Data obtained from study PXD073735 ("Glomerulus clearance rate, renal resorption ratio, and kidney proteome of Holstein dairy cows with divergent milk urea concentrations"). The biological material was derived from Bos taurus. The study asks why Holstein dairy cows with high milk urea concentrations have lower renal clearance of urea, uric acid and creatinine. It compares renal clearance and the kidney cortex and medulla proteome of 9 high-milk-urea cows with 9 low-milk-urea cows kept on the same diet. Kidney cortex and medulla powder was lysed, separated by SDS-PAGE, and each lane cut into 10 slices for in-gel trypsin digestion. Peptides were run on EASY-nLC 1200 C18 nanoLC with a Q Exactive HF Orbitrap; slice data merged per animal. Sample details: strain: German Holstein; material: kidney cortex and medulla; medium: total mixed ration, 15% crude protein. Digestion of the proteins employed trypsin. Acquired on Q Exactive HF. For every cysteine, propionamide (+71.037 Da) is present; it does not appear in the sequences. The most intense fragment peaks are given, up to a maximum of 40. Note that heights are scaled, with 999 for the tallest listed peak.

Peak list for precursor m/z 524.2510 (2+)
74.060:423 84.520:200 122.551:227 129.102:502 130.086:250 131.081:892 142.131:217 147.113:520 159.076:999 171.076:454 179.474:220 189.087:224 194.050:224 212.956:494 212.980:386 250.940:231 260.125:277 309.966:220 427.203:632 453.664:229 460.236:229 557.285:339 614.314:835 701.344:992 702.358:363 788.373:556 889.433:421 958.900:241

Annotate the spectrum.
y1 147.11
y4 460.24
y5 557.29
y6 614.31
y7 701.34
y8 788.37
y9 889.43
b2 159.08
b3 260.13
y1-H2O 129.10
y1-NH3 130.09
a2 131.08
int TS-H2O 171.08
int TS 189.09
imm T 74.06

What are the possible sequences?
* SATSSGPPSEK [almost certain]

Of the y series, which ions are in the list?
y1, y4, y5, y6, y7, y8 and y9.

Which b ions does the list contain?
b2 and b3.

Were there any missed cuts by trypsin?
None were missed.

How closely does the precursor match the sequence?
The theoretical value, m/z 524.2513, yields a relative error of -0.5 ppm.